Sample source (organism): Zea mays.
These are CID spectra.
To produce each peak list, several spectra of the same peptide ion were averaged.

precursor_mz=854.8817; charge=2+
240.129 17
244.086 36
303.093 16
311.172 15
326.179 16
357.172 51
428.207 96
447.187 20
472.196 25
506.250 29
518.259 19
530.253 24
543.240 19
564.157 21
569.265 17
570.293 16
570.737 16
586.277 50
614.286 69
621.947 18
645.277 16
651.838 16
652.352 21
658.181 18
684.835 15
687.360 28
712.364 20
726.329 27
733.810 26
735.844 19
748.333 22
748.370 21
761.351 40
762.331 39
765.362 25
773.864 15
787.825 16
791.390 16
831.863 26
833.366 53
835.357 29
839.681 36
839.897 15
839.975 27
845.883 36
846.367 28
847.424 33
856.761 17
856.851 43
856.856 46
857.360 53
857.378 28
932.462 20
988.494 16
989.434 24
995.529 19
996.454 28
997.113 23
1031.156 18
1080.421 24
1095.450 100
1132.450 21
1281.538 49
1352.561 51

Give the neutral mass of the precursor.
The m/z less the proton mass (1.00728), all multiplied by 2, is 1707.749 Da.

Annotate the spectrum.
* 518.259 = y5
* 762.331 = y7 +DE
* 833.366 = y8 +A
* 1095.450 = y10 +FD
* 1281.538 = y11 +W
* 1352.561 = y12 +A
* 244.086 = b2 +NE
* 357.172 = b3 +I
* 428.207 = b4 +A
* 614.286 = b5 +W
* 761.351 = b6 +F
* 845.883 = prec-H2O²⁺
* 846.367 = prec-NH3²⁺

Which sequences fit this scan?
NEIAWFDADENASAR [very high]

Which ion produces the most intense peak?
m/z 1095.450 is labelled y10, which refers to the last 10 residues (FDADENASAR), charge 1+.

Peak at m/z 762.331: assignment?
m/z 762.331 represents y7, namely the last 7 residues (DENASAR), charge 1+.

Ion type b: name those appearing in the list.
b2, b3, b4, b5 and b6.

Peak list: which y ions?
y5, y7, y8, y10, y11 and y12.